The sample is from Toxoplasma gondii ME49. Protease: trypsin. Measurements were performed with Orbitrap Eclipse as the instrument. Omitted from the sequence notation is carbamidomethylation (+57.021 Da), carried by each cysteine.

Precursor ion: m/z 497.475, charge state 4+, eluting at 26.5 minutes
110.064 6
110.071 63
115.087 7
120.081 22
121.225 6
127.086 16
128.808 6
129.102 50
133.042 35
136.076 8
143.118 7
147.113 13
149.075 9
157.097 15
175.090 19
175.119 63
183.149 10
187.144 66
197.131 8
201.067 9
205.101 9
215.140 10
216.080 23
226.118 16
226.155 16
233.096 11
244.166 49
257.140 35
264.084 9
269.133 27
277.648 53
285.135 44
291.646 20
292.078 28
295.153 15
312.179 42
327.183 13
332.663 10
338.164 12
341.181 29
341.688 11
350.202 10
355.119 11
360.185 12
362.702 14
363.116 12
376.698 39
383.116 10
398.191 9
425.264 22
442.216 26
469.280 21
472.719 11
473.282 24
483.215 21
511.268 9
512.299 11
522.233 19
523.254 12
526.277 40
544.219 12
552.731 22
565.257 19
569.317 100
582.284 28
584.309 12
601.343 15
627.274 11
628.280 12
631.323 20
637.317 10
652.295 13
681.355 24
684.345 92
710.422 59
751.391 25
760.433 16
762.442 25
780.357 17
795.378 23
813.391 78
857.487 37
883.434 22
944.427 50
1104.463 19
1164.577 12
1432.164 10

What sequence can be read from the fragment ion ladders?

Precursor (4+) at m/z 497.475: neutral mass 1985.871 Da.

For the y series, read from the C-terminus and start from water plus a proton (19.018):
y1 175.119: +156.101 = R
y2 312.179: +137.060 = H
y3 425.264: +113.085 = L/I
y4 512.299: +87.035 = S
y5 569.317: +57.018 = G
y6 684.345: +115.028 = D
y7 813.391: +129.046 = E
y8 944.427: +131.036 = M
y9 1104.463: +160.036 = C(+57.02)
Spacing between the final y ion and MH+: 882.42 = a gap that this step does not resolve

b ions read from the N-terminal end; the starting point is a proton (1.007):
b ion 483.215: +482.208 = a gap that this step does not resolve
b ion 582.284: +99.069 = V
b ion 681.355: +99.071 = V
b ion 883.434: +202.079 = possibly A + M, or T + T (order not shown)

These steps get as far as [gap 482.208]VV[gap 202.079]CMEDGSLHR, leaving the gaps open. L stands for leucine or isoleucine, which have the same mass.

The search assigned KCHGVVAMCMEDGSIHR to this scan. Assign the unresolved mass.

KC(+57.02)HG weighs 482.206, for the gap of 482.208.
AM weighs 202.078, for the gap of 202.079.
The peptide's calculated mass is 1985.869 Da.

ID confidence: very strong, 99%
Peaks accounted for: 569.317 = y5 | 684.345 = y6 | 813.391 = y7 | 110.071 = imm H | 175.119 = y1 | 944.427 = y8 | 129.102 = int GV-CO | 312.179 = y2 | 376.698 = b7++ | 133.042 = imm C(cam) | 341.181 = b6++ | 582.284 = b5 | 292.078 = int MC | 442.216 = b8++ | 681.355 = b6 | 795.378 = y7-H2O | 552.731 = y9++ | 883.434 = b8 | 425.264 = y3 | 483.215 = b4 | 291.646 = b5++ | 1104.463 = y9 | 565.257 = b5-NH3 | 522.233 = b9++ | 157.097 = int GV | 295.153 = y2-NH3 | 544.219 = y9-NH3++ | 363.116 = int AMC | 355.119 = int CHG | 512.299 = y4 | 472.719 = y8++ | 332.663 = b6-NH3++ | 264.084 = int MC-CO
Further peaks fit a co-eluting peptide: HFAGLPQPK, 2+, precursor 497.78. Ions: 147.113 = y1 | 244.166 = y2 | 285.135 = b2 | 469.280 = y4 | 526.277 = b5 | 710.422 = y7 | 751.391 = b7 | 857.487 = y8